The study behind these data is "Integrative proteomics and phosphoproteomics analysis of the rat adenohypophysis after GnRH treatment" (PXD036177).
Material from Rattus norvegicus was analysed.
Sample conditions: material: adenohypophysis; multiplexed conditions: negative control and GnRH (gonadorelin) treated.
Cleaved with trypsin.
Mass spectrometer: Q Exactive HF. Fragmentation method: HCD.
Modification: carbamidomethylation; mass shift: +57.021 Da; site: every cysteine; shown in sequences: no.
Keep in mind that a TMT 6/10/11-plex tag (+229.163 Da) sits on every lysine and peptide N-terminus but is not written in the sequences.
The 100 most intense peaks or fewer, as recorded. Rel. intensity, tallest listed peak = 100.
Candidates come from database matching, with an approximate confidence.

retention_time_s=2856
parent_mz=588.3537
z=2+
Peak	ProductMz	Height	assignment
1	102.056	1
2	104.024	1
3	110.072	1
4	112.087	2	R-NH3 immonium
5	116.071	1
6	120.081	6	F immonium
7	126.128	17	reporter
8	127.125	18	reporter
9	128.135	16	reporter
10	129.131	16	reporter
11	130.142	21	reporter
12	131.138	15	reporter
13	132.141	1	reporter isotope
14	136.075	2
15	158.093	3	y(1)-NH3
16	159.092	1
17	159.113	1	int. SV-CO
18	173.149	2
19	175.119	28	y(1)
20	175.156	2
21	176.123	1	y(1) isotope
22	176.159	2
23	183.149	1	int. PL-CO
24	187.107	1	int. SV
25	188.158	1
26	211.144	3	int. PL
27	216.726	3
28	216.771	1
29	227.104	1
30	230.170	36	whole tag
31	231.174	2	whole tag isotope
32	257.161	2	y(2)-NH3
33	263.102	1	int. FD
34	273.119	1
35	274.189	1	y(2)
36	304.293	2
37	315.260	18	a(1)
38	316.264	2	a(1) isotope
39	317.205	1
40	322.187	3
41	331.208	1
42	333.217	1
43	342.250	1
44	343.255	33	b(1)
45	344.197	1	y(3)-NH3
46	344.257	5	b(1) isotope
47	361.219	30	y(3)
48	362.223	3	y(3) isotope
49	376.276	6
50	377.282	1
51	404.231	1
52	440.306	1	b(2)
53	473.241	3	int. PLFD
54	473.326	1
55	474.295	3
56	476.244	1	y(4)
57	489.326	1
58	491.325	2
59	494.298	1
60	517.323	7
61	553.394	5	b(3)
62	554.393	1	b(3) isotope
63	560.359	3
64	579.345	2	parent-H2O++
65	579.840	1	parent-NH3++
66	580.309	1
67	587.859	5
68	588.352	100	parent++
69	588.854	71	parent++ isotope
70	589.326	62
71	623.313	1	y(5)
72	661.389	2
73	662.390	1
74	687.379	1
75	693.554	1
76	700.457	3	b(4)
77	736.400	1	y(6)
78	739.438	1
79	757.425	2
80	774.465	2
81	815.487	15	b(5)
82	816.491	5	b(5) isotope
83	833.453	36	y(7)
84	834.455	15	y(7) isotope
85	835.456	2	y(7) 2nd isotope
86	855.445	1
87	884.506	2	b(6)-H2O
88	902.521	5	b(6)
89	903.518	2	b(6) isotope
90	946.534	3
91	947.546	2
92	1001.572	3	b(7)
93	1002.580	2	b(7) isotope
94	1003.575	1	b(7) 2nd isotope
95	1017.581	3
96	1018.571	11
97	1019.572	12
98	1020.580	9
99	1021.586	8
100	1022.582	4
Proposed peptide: LPLFDSVR 99%
Modified residues: only the fixed ones
Chemical formula: C52[13C]4H91N12[15N]O14
Theoretical neutral mass: 1174.6913 Da
Share of listed intensity explained: 75%
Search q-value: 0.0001
Stretches of unproven order: none